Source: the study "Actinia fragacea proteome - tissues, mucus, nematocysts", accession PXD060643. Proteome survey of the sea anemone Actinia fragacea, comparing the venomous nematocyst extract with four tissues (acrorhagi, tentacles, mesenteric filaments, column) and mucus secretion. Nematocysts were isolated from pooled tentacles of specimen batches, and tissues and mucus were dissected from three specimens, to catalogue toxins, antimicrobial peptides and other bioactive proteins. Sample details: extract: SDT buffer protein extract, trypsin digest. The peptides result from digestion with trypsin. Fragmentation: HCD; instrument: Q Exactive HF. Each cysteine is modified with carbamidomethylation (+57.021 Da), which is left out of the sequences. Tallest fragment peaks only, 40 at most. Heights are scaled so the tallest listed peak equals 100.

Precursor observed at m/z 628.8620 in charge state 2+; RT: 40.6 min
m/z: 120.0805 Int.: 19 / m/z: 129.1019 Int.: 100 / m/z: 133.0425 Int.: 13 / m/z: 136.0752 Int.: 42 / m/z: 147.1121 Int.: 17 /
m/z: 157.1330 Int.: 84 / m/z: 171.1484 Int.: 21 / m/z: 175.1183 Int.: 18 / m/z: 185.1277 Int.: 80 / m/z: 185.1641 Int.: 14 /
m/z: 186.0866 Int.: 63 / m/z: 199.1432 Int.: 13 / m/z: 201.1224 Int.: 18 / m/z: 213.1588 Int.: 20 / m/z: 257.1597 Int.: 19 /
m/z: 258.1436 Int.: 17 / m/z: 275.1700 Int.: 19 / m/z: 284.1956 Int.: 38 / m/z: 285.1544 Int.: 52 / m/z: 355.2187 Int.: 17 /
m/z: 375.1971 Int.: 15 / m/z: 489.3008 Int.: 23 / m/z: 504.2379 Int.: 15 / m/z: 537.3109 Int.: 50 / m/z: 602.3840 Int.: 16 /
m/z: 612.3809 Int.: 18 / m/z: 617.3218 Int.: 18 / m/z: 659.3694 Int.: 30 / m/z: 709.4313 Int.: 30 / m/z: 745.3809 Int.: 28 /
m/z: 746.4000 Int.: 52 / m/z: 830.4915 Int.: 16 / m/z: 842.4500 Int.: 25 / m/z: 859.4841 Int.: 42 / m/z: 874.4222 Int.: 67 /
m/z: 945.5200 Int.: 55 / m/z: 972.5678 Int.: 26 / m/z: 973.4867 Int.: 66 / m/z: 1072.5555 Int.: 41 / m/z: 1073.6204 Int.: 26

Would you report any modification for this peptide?
Modifications to report: none.

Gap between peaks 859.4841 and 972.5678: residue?
Here the gap is 113.0837, a match for leucine or isoleucine (L/I) with its residue mass of 113.0841.

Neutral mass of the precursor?
That works out to 1255.709 Da: (m/z − 1.00728) × 2.

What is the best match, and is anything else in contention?
ANVLISPSLSGAK (prob. 99%)

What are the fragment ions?
147.1121  y1
275.1700  y3
659.3694  y7
746.4000  y8
859.4841  y9
972.5678  y10
186.0866  b2
285.1544  b3
129.1019  y1-H2O
201.1224  y2-NH3
258.1436  y3-NH3
842.4500  y9-NH3
257.1597  a3

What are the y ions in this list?
y1, y3, y7, y8, y9 and y10.

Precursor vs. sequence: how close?
The mass error is -3.3 ppm, as the calculated m/z is 628.8641.

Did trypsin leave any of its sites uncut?
None were missed.

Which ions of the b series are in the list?
b2 and b3.